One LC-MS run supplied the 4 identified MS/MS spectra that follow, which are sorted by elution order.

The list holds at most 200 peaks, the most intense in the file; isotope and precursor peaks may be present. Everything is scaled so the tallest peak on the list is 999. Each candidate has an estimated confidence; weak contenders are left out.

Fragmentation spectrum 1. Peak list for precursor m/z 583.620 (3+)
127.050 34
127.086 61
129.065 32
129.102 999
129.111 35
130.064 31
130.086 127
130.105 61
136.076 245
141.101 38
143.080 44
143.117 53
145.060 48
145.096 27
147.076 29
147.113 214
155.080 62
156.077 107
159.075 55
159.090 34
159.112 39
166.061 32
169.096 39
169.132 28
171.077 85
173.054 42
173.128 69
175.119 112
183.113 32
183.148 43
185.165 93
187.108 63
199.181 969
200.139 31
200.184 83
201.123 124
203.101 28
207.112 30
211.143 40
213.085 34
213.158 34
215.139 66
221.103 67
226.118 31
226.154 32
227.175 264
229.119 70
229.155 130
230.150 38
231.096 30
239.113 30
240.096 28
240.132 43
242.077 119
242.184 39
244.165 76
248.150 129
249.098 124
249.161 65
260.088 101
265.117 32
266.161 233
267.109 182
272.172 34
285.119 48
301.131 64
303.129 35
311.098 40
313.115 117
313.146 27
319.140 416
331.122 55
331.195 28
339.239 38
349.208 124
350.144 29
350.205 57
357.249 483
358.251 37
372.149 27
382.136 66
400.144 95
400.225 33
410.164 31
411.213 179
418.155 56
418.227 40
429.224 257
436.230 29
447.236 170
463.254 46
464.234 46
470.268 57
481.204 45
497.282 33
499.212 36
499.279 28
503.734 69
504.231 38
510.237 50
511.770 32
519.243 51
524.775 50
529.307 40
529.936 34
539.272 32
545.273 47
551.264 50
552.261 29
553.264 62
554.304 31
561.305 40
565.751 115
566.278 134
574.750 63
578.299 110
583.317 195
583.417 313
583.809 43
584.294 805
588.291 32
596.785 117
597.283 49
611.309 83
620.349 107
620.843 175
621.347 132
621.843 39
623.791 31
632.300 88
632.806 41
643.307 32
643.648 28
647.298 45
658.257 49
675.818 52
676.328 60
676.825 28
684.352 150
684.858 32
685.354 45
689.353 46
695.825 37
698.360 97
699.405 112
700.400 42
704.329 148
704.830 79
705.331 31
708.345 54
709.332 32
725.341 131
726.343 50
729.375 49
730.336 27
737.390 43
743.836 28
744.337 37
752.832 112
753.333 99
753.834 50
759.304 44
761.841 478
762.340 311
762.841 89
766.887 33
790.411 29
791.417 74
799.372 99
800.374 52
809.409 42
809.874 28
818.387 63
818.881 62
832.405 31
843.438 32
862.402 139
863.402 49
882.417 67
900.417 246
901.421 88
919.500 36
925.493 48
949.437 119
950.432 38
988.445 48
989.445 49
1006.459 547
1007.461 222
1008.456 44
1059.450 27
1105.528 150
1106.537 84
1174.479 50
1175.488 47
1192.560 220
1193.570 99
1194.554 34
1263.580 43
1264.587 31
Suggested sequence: LLDGSASVGSHNFDTTK - 0.99
Elemental formula: C74H117N21O28; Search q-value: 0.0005; Source protein: Collagen alpha-1(VI) chain (COL6A1, P12109); Cleavage: one end was not made by the enzyme
Peak assignments: 129.102 y1-H2O, 130.086 y1-NH3, 147.113 y1, 199.181 a2, 200.184 a2 M+1, 227.175 b2, 230.150 y2-H2O, 242.077 internal DGS-H2O, 260.088 internal DGS, 303.129 internal GSAS, 331.122 internal DGSA, 331.195 y3-H2O, 349.208 y3, 464.234 y4, 503.734 y9^2, 504.231 y9^2 M+1, 553.264 y10^2, 596.785 y11^2, 597.283 y11^2 M+1, 611.309 y5, 623.791 y12-NH3^2, 632.300 y12^2, 632.806 y12^2 M+1, 643.307 b13^2, 675.818 y13^2, 704.329 y14^2, 704.830 y14^2 M+1, 705.331 y14^2 M+2, 725.341 y6, 726.343 y6 M+1, 752.832 y15-H2O^2, 753.333 y15-H2O^2 M+1, 753.834 y15-H2O^2 M+2, 761.841 y15^2, 762.340 y15^2 M+1, 762.841 y15^2 M+2, 809.874 y16-NH3^2, 818.387 y16^2, 862.402 y7, 863.402 y7 M+1, 949.437 y8, 950.432 y8 M+1, 988.445 y9-H2O, 989.445 y9-H2O M+1, 1006.459 y9, 1007.461 y9 M+1, 1008.456 y9 M+2, 1105.528 y10, 1106.537 y10 M+1, 1192.560 y11, 1193.570 y11 M+1

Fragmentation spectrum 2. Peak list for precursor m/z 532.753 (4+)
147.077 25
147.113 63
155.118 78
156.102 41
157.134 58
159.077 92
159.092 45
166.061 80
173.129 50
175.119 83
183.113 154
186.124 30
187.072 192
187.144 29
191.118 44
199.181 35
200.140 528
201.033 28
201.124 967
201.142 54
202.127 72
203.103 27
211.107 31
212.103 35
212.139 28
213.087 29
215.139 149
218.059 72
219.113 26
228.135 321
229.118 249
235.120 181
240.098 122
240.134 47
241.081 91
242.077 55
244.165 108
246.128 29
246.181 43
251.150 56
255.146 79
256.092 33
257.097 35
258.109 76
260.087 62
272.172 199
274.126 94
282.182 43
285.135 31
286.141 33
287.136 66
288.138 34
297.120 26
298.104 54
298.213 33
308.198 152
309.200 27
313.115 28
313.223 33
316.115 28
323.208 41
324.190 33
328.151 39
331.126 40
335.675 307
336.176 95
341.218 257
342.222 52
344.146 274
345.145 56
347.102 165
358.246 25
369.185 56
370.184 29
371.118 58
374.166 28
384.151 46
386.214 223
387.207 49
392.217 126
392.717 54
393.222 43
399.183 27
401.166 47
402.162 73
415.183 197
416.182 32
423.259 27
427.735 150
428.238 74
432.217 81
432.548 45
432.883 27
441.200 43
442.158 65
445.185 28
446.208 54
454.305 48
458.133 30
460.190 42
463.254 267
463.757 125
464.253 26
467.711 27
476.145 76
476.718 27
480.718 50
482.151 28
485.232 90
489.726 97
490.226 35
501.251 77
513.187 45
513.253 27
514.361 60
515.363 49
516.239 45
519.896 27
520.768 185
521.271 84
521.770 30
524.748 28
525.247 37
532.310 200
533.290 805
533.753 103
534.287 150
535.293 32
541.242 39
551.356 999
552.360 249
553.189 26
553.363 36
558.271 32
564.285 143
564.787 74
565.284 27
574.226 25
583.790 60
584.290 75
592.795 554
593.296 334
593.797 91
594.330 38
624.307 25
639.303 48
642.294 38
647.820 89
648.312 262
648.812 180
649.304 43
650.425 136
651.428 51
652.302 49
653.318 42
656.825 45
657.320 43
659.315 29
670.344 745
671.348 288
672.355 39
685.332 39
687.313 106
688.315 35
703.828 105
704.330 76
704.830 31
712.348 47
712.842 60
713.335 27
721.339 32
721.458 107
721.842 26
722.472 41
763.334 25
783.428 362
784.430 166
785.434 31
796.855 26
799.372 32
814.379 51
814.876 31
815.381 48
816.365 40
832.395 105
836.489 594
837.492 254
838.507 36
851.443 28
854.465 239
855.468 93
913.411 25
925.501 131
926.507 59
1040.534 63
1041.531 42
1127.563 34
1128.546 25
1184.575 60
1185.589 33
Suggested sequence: NLLC[Carbamidomethyl]GEEQGSDAALHFNPR - 0.99
Elemental formula: C89H138N28O31S; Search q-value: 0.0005; Source protein: Galectin-7 (LGALS7, P47929); Cleavage: one end was not made by the enzyme
Peak assignments: 159.077 internal GE-CO, 175.119 y1, 187.072 internal GE, 200.140 a2, 201.142 a2 M+1, 211.107 b2-NH3, 212.103 internal NP, 218.059 internal C[Carbamidomethyl]G, 228.135 b2, 240.098 internal EQ-H2O, 242.077 internal GSD-H2O, 251.150 internal LH, 255.146 y2-NH3, 258.109 internal EQ, 260.087 internal GSD, 272.172 y2, 285.135 internal HF, 298.104 internal GEE-H2O, 313.223 a3, 316.115 internal GEE, 323.208 b3-H2O, 324.190 b3-NH3, 331.126 internal GSDA, 335.675 y5^2, 336.176 y5^2 M+1, 341.218 b3, 342.222 b3 M+1, 347.102 internal C[Carbamidomethyl]GE, 369.185 y3-NH3, 370.184 y3-NH3 M+1, 386.214 y3, 387.207 internal LLC[Carbamidomethyl], 392.217 y6^2, 392.717 y6^2 M+1, 393.222 internal AALH, 402.162 internal EQGS, 427.735 y7^2, 428.238 y7^2 M+1, 460.190 internal LC[Carbamidomethyl]GE, 463.254 y8^2, 463.757 y8^2 M+1, 476.145 internal C[Carbamidomethyl]GEE, 501.251 b4, 520.768 y9^2, 521.271 y9^2 M+1, 521.770 y9^2 M+2, 541.242 b5-NH3, 558.271 b5, 564.285 y10^2, 564.787 y10^2 M+1, 565.284 y10^2 M+2, 583.790 y11-H2O^2, 584.290 y11-H2O^2 M+1, 592.795 y11^2, 593.296 y11^2 M+1, 593.797 y11^2 M+2, 647.820 y12-H2O^2, 648.312 y12-NH3^2, 648.812 y12-NH3^2 M+1, 653.318 y5-NH3, 656.825 y12^2, 657.320 y12^2 M+1, 659.315 a6, 670.344 y5, 671.348 y5 M+1, 672.355 y5 M+2, 687.313 b6, 688.315 b6 M+1, 721.339 y13^2, 721.842 y13^2 M+1, 783.428 y6, 784.430 y6 M+1, 785.434 y6 M+2, 814.379 y15^2, 814.876 y15^2 M+1, 815.381 y15^2 M+2, 816.365 b7, 854.465 y7, 855.468 y7 M+1, 925.501 y8, 926.507 y8 M+1, 1040.534 y9, 1041.531 y9 M+1, 1127.563 y10, 1184.575 y11

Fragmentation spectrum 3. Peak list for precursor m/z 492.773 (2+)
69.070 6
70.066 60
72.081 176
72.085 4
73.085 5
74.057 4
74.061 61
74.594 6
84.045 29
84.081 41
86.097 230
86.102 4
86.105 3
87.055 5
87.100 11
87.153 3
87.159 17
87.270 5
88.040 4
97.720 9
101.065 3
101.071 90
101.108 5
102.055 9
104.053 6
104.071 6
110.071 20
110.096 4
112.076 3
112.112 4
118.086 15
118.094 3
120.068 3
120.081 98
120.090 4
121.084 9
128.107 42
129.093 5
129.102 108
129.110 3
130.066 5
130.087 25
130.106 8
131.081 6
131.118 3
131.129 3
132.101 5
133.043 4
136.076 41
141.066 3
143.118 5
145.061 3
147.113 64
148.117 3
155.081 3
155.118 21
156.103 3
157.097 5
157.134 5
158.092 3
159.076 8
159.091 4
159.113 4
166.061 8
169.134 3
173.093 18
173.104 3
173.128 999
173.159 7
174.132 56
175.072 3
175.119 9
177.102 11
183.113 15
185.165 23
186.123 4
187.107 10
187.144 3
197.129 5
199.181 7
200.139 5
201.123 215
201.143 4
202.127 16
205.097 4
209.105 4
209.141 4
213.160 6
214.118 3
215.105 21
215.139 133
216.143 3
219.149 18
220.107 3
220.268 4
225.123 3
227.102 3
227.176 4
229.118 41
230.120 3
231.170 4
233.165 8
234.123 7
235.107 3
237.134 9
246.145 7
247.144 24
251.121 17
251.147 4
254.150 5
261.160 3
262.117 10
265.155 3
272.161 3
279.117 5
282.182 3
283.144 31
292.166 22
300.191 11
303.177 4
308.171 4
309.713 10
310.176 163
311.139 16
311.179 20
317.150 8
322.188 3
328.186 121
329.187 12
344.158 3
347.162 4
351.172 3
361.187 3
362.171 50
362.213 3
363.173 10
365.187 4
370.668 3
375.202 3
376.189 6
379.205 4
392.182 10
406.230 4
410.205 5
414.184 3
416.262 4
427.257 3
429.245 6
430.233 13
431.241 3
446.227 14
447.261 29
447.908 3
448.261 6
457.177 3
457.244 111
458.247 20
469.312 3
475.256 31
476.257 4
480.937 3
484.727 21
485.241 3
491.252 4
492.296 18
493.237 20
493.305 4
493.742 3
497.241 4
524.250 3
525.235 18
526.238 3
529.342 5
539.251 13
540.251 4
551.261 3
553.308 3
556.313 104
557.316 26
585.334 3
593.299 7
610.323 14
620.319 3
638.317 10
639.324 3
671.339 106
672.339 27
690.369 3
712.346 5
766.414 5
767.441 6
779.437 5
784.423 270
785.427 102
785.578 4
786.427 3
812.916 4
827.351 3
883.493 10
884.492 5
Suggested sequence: TVIDVFYK - 0.99
Elemental formula: C48H73N9O13; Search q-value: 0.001; Source protein: Filaggrin-2 (FLG2, Q5D862); Cleavage: one end was not made by the enzyme
Peak assignments: 72.081 Imm-V, 73.085 Imm-V M+1, 74.061 a1, 84.081 Imm-K-NH3, 86.097 Imm-L/I, 88.040 Imm-D, 101.108 Imm-K, 120.081 Imm-F, 121.084 Imm-F M+1, 129.102 y1-H2O, 130.087 y1-NH3, 136.076 Imm-Y, 147.113 y1, 148.117 y1 M+1, 173.128 a2, 174.132 a2 M+1, 183.113 b2-H2O, 185.165 internal VI-CO, 201.123 b2, 202.127 b2 M+1, 213.160 internal VI, 219.149 internal VF-CO, 229.118 internal ID, 230.120 internal ID M+1, 247.144 internal VF, 283.144 internal FY-CO, 292.166 y2-H2O, 310.176 y2, 311.139 internal FY, 311.179 y2 M+1, 328.186 internal VID, 329.187 internal VID M+1, 362.171 internal DVF, 363.173 internal DVF M+1, 410.205 internal VFY, 427.257 internal VIDV, 457.244 y3, 458.247 y3 M+1, 475.256 internal IDVF, 476.257 internal IDVF M+1, 525.235 internal DVFY, 526.238 internal DVFY M+1, 556.313 y4, 557.316 y4 M+1, 671.339 y5, 672.339 y5 M+1, 766.414 y6-H2O, 784.423 y6, 785.427 y6 M+1, 786.427 y6 M+2, 883.493 y7, 884.492 y7 M+1

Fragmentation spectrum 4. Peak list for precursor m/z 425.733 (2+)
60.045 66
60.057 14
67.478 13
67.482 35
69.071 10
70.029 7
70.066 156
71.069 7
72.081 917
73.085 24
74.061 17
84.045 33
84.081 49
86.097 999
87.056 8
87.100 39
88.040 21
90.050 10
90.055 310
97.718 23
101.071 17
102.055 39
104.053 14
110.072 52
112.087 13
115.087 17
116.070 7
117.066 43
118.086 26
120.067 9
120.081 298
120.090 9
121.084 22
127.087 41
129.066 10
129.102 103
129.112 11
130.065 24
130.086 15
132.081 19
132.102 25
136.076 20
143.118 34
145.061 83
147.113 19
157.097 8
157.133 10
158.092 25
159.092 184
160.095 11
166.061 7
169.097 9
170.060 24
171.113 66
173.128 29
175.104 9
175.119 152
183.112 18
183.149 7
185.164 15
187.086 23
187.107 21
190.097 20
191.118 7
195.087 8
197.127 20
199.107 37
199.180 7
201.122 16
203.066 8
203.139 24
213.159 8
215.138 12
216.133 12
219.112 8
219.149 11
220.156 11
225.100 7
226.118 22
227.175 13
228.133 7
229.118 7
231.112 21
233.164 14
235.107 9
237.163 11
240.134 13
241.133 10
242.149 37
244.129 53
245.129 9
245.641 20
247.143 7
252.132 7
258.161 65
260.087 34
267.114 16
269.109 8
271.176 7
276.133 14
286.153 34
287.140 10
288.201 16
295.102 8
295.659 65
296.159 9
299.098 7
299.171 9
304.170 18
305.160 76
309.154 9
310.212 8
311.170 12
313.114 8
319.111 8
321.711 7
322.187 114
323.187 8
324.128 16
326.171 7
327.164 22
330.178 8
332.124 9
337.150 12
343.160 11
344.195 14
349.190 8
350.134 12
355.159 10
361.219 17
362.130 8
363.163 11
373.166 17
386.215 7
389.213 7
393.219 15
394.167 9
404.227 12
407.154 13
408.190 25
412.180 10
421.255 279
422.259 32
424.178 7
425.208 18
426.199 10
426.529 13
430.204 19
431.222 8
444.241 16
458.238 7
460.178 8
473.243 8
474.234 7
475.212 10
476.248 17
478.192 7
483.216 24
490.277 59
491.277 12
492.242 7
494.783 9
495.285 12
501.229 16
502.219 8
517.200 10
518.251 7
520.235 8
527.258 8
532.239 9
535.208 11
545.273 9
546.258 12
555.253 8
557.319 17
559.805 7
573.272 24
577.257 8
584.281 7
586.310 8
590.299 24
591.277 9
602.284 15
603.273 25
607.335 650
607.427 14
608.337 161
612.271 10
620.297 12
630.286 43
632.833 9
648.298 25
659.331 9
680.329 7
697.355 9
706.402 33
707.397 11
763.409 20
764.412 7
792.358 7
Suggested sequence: SGVWVFR - 0.95
Elemental formula: C41H59N11O9; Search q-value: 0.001; Source protein: Elongation factor 1-gamma (EEF1G, P26641); Cleavage: one end was not made by the enzyme
Peak assignments: 60.045 a1, 72.081 Imm-V, 73.085 Imm-V M+1, 112.087 Imm-R-NH3, 117.066 a2, 120.081 Imm-F, 121.084 Imm-F M+1, 129.102 internal GV-CO, 129.112 Imm-R, 145.061 b2, 157.097 internal GV, 158.092 y1-NH3, 159.092 Imm-W, 160.095 Imm-W M+1, 175.119 y1, 216.133 a3, 219.149 internal VF-CO, 226.118 b3-H2O, 244.129 b3, 247.143 internal VF, 258.161 internal VW-CO, 286.153 internal VW, 295.659 y4-NH3^2, 296.159 y4-NH3^2 M+1, 304.170 y4^2, 305.160 y2-NH3, 322.187 y2, 323.187 y2 M+1, 404.227 y3-NH3, 421.255 y3, 422.259 y3 M+1, 430.204 b4, 607.335 y4, 608.337 y4 M+1, 706.402 y5

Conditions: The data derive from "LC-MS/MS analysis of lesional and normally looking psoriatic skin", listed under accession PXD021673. Species sampled: Homo sapiens. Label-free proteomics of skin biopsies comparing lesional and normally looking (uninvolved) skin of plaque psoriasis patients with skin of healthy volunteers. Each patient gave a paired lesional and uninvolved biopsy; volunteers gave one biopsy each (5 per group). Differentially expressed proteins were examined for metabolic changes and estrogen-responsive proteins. Recorded for this sample: material: healthy skin; clinical group: healthy volunteer. Cleavage enzyme: trypsin. Mass spectrometer Q Exactive, fragmentation HCD.